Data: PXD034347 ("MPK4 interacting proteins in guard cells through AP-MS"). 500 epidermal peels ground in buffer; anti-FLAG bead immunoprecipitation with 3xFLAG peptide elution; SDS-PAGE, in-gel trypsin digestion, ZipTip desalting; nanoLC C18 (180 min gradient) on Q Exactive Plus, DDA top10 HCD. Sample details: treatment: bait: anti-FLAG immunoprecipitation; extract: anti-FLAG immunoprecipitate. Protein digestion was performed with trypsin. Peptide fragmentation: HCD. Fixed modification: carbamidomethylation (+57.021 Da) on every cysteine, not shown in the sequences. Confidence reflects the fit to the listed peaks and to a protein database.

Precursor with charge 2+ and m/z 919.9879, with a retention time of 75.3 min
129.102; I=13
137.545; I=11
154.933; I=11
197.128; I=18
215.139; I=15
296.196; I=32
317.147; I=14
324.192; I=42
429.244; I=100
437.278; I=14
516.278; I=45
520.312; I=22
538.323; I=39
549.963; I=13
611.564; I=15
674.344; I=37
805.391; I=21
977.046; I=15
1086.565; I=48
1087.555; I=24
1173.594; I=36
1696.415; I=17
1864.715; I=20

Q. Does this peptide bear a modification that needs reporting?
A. Yes. On the peptide: cyclisation to pyroglutamate on the N-terminus.

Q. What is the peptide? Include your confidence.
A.
#1 (pyro)-QIVLTQSPAIMSASPGQK (99%)

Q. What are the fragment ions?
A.
- y1-18, 129.102
- a2, 197.128
- int(LT), 215.139
- a3, 296.196
- int(TQS), 317.147
- b3, 324.192
- y4, 429.244
- b4, 437.278
- y5, 516.278
- b5-18, 520.312
- b5, 538.323
- y7, 674.344
- y8, 805.391
- y11, 1086.565
- y12, 1173.594

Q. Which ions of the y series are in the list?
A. y4, y5, y7, y8, y11 and y12.